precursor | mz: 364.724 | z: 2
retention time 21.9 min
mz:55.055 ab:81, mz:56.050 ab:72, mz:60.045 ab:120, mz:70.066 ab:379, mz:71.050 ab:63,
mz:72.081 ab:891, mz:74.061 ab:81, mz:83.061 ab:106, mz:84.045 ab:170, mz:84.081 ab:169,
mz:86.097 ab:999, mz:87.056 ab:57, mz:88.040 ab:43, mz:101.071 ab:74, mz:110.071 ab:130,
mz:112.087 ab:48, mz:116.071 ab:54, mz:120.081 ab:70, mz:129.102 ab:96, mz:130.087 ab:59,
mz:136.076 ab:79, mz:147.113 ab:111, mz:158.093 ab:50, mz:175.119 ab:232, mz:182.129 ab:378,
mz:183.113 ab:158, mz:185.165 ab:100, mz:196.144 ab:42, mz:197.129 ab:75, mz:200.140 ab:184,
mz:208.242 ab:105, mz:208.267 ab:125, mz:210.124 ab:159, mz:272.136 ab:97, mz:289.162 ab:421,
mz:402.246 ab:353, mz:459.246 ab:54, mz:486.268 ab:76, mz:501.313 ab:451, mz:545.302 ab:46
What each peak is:
y1 +R 175.12
y3 +GG 289.16
y4 +I 402.25
y5 +V 501.31
y1-NH3 158.09
y3-NH3 272.14
b2-H2O 210.12
a1 101.07
a2 200.14
imm(V) 72.08
imm(Q-NH3) 84.05
imm(L/I) 86.10
imm(R-NH3) 112.09
Match: QVVIGGR, 0.99
Elemental formula: C31H57N11O9; Share of listed intensity explained: 58%; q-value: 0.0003; Order not fixed by the main ion series: Q1-V2

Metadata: Organism(s): Homo sapiens. The study asks how polyphosphate (polyP) controls nuclear speckle assembly in human cells. Proximity labelling adapted from Biotinylation by Antibody Recognition (BAR) was used in a human kidney cell line with a polyP-binding domain (PPBD) probe or an SRRM2 antibody, against controls, to find proteins near polyP and SRRM2. Recorded for this sample: material: kidney cell line; extract: streptavidin pull-down of biotinylated proteins. Protein cleavage by trypsin. MS instrument: Q Exactive HF.